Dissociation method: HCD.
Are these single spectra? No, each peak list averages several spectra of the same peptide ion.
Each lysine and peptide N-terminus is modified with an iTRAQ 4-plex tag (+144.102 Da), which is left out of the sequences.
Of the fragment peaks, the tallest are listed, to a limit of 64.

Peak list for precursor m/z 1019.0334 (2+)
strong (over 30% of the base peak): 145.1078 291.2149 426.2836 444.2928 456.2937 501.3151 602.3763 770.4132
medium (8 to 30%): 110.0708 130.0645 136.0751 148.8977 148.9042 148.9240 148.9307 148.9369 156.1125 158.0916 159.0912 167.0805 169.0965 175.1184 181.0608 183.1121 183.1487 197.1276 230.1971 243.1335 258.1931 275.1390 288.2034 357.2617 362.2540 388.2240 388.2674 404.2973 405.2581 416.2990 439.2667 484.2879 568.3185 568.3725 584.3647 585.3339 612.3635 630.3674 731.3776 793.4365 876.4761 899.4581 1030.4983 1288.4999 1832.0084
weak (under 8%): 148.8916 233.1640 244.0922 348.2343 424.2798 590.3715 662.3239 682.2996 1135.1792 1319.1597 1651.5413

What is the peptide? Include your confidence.
LVSWYTLMEGQEPIAR
Certainty: 99%
Competing matches: none

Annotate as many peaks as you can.
175.1184 is y1 +R | 456.2937 is y4 +PIA | 585.3339 is y5 +E | 770.4132 is y7 +GQ | 899.4581 is y8 +E | 1030.4983 is y9 +M | 258.1931 is b1 +L | 357.2617 is b2 +V | 444.2928 is b3 +S | 630.3674 is b4 +W | 793.4365 is b5 +Y | 158.0916 is y1-NH3 | 439.2667 is y4-NH3 | 426.2836 is b3-H2O | 612.3635 is b4-H2O | 876.4761 is b6-H2O | 230.1971 is a1 | 416.2990 is a3 | 602.3763 is a4 | 136.0751 is Y immonium | 159.0912 is W immonium | 145.1078 is whole tag

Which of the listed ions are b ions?
b1, b2, b3, b4 and b5.

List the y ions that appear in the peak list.
y1, y4, y5, y7, y8 and y9.

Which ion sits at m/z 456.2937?
m/z 456.2937 is due to y4, that is, the last 4 residues (PIAR), charge 1+.